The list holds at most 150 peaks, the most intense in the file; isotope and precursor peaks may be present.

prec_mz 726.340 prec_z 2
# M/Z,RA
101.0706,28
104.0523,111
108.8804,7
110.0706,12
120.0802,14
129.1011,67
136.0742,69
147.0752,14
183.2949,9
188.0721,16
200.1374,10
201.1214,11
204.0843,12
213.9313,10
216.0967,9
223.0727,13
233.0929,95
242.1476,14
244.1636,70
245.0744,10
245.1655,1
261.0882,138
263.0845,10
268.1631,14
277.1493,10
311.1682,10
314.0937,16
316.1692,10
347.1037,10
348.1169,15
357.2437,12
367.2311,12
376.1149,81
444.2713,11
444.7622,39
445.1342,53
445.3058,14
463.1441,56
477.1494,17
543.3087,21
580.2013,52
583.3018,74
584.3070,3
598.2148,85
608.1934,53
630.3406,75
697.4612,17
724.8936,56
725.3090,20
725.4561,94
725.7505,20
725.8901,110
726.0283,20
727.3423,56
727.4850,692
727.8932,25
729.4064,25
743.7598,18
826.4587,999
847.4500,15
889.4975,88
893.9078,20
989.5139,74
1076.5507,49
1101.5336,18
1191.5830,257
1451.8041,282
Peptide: MEDSYPVSGELPK
Match probability: 0.99
PTMs: none; Elemental formula: C63H98N14O23S; Protein: Neuropeptide-Like Protein (nlp-50, Q20295); Protein positions: 23-35; Organism: Caenorhabditis elegans; Measured neutral mass: 1450.665 Da
Annotated peaks: 826.4587 -> y8, 1191.5830 -> y11, 261.0882 -> b2, 104.0523 -> imm. M, 233.0929 -> a2, 376.1149 -> b3, 630.3406 -> y6, 583.3018 -> int. PVSGEL, 989.5139 -> y9, 244.1636 -> y2, 136.0742 -> imm. Y, 129.1011 -> y1-18, 463.1441 -> b4, 608.1934 -> b5-18, 445.1342 -> b4-18, 1076.5507 -> y10, 729.4064 -> y7, 543.3087 -> y5, 348.1169 -> a3, 357.2437 -> y3, 245.0744 -> int. ED, 584.3070 -> int. PVSGEL 13C, 245.1655 -> y2 13C

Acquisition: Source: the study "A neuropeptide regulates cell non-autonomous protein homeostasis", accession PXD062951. Species: Caenorhabditis elegans. The study asks how activating the endoplasmic reticulum unfolded protein response in glia signals to peripheral tissues in C. elegans, and which neuropeptides are involved. Endogenous neuropeptides were profiled in day 2 adult worms from different strains, with ten replicates per strain, alongside genetic screens that pointed to FLP-17. Recorded for this sample: material: whole worms (adult hermaphrodites); time: day 2 of adulthood; medium: liquid culture with E. coli OP50; extract: methanol/water/acetic acid peptide extract, delipidated, size-excluded, C18 desalted. The spectra come from peptides that were not subjected to protease digestion. Instrument: Q Exactive.